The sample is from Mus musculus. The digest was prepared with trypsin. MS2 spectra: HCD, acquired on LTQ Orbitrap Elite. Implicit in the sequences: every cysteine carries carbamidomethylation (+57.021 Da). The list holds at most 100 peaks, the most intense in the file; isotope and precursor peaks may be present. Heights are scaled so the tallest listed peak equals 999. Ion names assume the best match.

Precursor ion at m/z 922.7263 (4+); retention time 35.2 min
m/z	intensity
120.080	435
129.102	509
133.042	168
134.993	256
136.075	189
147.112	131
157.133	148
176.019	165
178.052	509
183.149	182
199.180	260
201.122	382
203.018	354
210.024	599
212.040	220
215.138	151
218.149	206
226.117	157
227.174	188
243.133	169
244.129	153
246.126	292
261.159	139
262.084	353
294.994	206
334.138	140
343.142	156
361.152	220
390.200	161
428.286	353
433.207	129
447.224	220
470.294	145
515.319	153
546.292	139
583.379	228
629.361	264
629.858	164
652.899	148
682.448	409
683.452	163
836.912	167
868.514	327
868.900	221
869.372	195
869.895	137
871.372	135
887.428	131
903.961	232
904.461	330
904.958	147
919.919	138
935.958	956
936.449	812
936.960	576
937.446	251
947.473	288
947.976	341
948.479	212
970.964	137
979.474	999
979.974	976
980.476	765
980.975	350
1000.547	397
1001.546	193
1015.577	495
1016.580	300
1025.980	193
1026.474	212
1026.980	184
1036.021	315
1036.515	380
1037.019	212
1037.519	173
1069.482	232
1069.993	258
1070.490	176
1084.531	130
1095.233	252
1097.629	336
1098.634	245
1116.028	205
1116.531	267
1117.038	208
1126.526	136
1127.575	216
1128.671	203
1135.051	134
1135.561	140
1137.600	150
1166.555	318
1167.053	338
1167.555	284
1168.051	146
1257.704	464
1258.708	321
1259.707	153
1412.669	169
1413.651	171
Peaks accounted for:
ion	m/z
y1	147.112
y2	218.149
y4	428.286
y5	515.319
y9	1000.547
y10	1137.600
y12	1412.669
y14 2+	836.912
y15 2+	887.428
y16 2+	935.958
y17 2+	979.474
y18 2+	1036.021
y19 2+	1116.028
y20 2+	1166.555
b2	227.174
b4	470.294
b5	583.379
b6	682.448
b8	868.514
b9	1015.577
b10	1128.671
b11	1257.704
b11 2+	629.361
y1-H2O	129.102
y2-NH3	201.122
y16-CH4SO 2+	903.961
y17-CH4SO 2+	947.473
y17-NH3 2+	970.964
a2	199.180
internal LE-CO	215.138
internal PQ	226.117
internal LE	243.133
internal DK	244.129
internal FL	261.159
internal TC	262.084
internal GEF	334.138
internal VTC-H2O	343.142
internal VTC	361.152
internal EFL	390.200
internal VGEF	433.207
internal GEFL	447.224
imm. F	120.080
imm. C(cam)	133.042
b11 2+ 13C	629.858
b6 13C	683.452
y16-CH4SO 2+ 13C	904.461
y16-CH4SO 2+ 13C2	904.958
y17-CH4SO 2+ 13C	947.976
y17-CH4SO 2+ 13C2	948.479
y17 2+ 13C	979.974
y17 2+ 13C2	980.476
y17 2+ 13C3	980.975
y9 13C	1001.546
b9 13C	1016.580
y18 2+ 13C	1036.515
y18 2+ 13C2	1037.019
y18 2+ 13C3	1037.519
y19 2+ 13C	1116.531
y19 2+ 13C2	1117.038
y20 2+ 13C	1167.053
y20 2+ 13C2	1167.555
y20 2+ 13C3	1168.051
b11 13C	1258.708
b11 13C2	1259.707
Assignment: LLDKLVGEFLEVTCISPTFICDHPQIM[Oxidation]SPLAK (prob. 0.99)
Modifications: oxidation on M27
Elemental formula: C166H267N39O49S3
Precursor error: -0.0 ppm
Matched intensity: 67%
Bond coverage: 22 of 31
Protein match: Lysine--tRNA ligase (Kars1, Q99MN1)
Location: 441-472
Stretches of unproven order: D3-K4, G7-E8, F19-I20, C21-D22, P24-M27, P29-L30